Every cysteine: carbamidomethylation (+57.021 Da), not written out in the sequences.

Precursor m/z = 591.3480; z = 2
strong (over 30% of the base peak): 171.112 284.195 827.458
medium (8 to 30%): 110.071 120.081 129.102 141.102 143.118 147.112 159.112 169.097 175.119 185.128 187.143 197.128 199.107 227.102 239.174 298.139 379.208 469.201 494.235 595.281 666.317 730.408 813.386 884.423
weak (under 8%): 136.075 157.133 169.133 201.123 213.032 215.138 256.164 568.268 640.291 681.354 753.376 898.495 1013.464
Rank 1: VALAPGANEVLK
Certainty: probable
Mods: none
Mass error: -0.1 ppm
Intensity explained: 42%
Backbone bonds with an ion: 5 of 11
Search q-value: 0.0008
Explained peaks:
147.112 → y1
730.408 → y7
827.458 → y8
898.495 → y9
171.112 → b2
284.195 → b3
129.102 → y1-H2O
143.118 → a2
256.164 → ALA internal
469.201 → PGANE internal
568.268 → PGANEV internal

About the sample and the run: Sample: Saccharomycopsis capsularis. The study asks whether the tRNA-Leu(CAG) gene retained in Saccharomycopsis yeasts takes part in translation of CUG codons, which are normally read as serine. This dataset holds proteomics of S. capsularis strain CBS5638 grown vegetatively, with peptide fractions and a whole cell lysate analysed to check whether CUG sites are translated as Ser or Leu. Sample details: strain: CBS5638; material: cells; time: 3 days (vegetative growth); medium: YPD agar. Peptides were produced with trypsin as the protease. Spectrometer: Q Exactive. Peaks come from MaxQuant's processed lists, in which most multiply charged fragments are given as 1+.